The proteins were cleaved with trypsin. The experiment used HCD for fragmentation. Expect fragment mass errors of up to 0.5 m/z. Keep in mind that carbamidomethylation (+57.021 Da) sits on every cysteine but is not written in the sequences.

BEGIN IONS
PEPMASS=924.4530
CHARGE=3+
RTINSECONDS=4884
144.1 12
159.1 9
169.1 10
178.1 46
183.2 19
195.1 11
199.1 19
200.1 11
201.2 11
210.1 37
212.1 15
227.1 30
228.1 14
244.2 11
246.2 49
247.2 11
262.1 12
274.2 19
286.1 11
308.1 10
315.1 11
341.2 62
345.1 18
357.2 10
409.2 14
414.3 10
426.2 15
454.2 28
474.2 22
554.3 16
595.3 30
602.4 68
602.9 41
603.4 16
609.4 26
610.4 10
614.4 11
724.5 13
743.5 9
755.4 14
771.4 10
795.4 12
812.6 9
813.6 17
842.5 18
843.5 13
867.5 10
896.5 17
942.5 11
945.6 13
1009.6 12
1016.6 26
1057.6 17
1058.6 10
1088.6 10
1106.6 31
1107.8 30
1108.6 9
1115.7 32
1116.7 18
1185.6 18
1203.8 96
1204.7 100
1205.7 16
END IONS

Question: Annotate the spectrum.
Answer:
262.1  y(2)
609.4  y(5)
724.5  y(6)
795.4  y(7)
896.5  y(8)
1009.6  y(9)
1106.6  y(10)
1203.8  y(11)
602.4  y(11)^2+
274.2  b(2)
345.1  b(3)
474.2  b(4)
945.6  b(8)
1016.6  b(9)
1115.7  b(10)
244.2  y(2)-H2O
1088.6  y(10)-H2O
1185.6  y(11)-H2O
246.2  a(2)
610.4  y(5) iso1
1116.7  b(10) iso1

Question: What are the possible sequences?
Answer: CIAEIDKDAVPENLPPLTADFAEDK, secure

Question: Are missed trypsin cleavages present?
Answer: 1 in total, after K7.

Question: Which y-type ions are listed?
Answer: y2, y5, y6, y7, y8, y9, y10 and y11.

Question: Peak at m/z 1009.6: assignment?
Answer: The ion y(9) accounts for m/z 1009.6: the last 9 residues (LTADFAEDK), charge 1+.

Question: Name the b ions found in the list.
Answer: b2, b3, b4, b8, b9 and b10.